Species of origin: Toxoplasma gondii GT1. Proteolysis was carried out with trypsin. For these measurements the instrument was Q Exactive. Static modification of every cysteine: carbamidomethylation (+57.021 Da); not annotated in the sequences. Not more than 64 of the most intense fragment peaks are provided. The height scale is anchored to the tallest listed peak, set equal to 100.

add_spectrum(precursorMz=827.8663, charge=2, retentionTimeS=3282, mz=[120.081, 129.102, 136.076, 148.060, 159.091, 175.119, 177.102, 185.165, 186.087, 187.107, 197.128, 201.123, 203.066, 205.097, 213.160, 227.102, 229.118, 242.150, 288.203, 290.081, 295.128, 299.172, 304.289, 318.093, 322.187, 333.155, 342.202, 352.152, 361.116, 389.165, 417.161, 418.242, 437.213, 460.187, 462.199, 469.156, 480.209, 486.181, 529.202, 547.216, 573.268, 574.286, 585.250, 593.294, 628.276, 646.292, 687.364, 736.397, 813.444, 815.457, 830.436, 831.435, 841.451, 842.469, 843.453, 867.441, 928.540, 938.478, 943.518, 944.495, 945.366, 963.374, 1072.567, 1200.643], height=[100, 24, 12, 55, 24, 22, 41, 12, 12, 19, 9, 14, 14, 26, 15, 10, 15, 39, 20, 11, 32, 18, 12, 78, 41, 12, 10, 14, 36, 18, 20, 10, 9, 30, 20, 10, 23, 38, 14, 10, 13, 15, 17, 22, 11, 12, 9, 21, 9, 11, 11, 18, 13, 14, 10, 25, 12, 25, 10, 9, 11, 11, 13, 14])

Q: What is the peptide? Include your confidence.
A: SDDVSVCEAVLQGFE
Posterior probability: 0.99

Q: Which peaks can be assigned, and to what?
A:
ion	m/z
y1	148.060
y2	295.128
y3	352.152
y4	480.209
y5	593.294
b2	203.066
b3	318.093
b4	417.161
b9	963.374
y4-H2O	462.199
b5-H2O	486.181
b6-H2O	585.250
b9-H2O	945.366
a4	389.165
int(LQG)	299.172
int(QGF)	333.155
int(CEA)	361.116
int(VCEA)	460.187
imm. F	120.081

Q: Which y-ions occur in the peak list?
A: y1, y2, y3, y4 and y5.

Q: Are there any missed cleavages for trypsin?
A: No missed cleavages.

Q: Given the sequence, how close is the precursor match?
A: That is an error of -0.7 ppm, since the calculated m/z is 827.8669.

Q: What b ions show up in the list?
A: b2, b3, b4 and b9.